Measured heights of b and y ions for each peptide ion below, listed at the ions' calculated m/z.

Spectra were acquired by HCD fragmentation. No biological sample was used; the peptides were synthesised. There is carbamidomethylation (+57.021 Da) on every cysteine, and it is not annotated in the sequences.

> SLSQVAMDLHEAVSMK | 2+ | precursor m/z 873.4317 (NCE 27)
147.113 = 8.0 (y1)
201.123 = 27.0 (b2)
278.153 = 5.0 (y2)
288.155 = 6.0 (b3)
365.185 = 31.0 (y3)
416.214 = 18.0 (b4)
464.254 = 8.0 (y4)
515.282 = 18.0 (b5)
535.291 = 10.0 (y5)
586.320 = 8.0 (b6)
616.294 = 5.0 (y11^2)
664.333 = 6.0 (y6)
665.828 = 9.0 (y12^2)
729.858 = 9.0 (y13^2)
773.374 = 50.0 (y14^2)
801.392 = 21.0 (y7)
832.387 = 8.0 (b8)
914.476 = 16.0 (y8)
1029.503 = 24.0 (y9)
1160.544 = 38.0 (y10)
1211.573 = 8.0 (b11)
1231.581 = 100.0 (y11)
1282.610 = 7.0 (b12)
1330.649 = 25.0 (y12)
1381.678 = 20.0 (b13)
1458.708 = 5.0 (y13)
1599.750 = 7.0 (b15)

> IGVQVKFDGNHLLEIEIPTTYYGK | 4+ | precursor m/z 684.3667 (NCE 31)
147.113 = 8.0 (y1)
171.113 = 15.0 (b2)
204.134 = 8.0 (y2)
270.181 = 4.0 (b3)
367.198 = 16.0 (y3)
398.240 = 9.0 (b4)
415.208 = 80.0 (y7^2)
471.750 = 4.0 (y8^2)
497.308 = 9.0 (b5)
517.616 = 5.0 (b14^3)
530.261 = 10.0 (y4)
598.315 = 26.0 (b11^2)
625.403 = 2.0 (b6)
631.309 = 25.0 (y5)
654.857 = 25.0 (b12^2)
657.335 = 2.0 (y11^2)
711.399 = 24.0 (b13^2)
732.356 = 30.0 (y6)
770.419 = 2.0 (y13^2)
775.920 = 97.0 (b14^2)
822.429 = 2.0 (y21^3)
829.409 = 100.0 (y7)
832.462 = 35.0 (b15^2)
855.451 = 2.0 (y22^3)
887.499 = 6.0 (b8)
896.983 = 71.0 (b16^2)
924.481 = 2.0 (y16^2)
942.493 = 6.0 (y8)
944.520 = 5.0 (b9)
953.525 = 5.0 (b17^2)
1058.563 = 4.0 (b10)
1071.536 = 2.0 (y9)
1195.622 = 4.0 (b11)
1308.706 = 3.0 (b12)

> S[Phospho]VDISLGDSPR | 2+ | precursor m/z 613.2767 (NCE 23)
267.074 = 8.0 (b2)
272.172 = 9.0 (y2)
359.204 = 11.0 (y3)
382.101 = 22.0 (b3)
422.730 = 5.0 (y8^2)
474.231 = 7.0 (y4)
480.243 = 5.0 (y9^2)
495.185 = 12.0 (b4)
531.252 = 55.0 (y5)
582.217 = 5.0 (b5)
644.336 = 31.0 (y6)
731.368 = 100.0 (y7)
844.452 = 26.0 (y8)
959.479 = 27.0 (y9)

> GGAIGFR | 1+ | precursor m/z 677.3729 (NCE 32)
175.119 = 100.0 (y1)
186.087 = 35.5 (b3)
299.171 = 14.5 (b4)
356.193 = 22.4 (b5)
379.209 = 17.1 (y3)
492.293 = 7.9 (y4)
503.261 = 15.8 (b6)

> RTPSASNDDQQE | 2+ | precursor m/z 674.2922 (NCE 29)
148.060 = 14.0 (y1)
276.119 = 38.0 (y2)
404.178 = 3.0 (y3)
415.194 = 4.0 (b8^2)
472.707 = 24.0 (b9^2)
513.278 = 60.0 (b5)
536.736 = 31.0 (b10^2)
600.310 = 27.0 (b6)
600.766 = 37.0 (b11^2)
714.353 = 37.0 (b7)
748.274 = 3.0 (y6)
829.380 = 43.0 (b8)
835.306 = 5.0 (y7)
944.407 = 94.0 (b9)
1072.465 = 100.0 (b10)
1200.524 = 8.0 (b11)

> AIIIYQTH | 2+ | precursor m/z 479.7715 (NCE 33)
156.077 = 64.0 (y1)
185.128 = 80.0 (b2)
257.124 = 85.0 (y2)
298.213 = 24.0 (b3)
331.169 = 2.0 (y5^2)
385.183 = 21.0 (y3)
548.246 = 100.0 (y4)
661.330 = 58.0 (y5)
774.414 = 37.0 (y6)
887.499 = 1.0 (y7)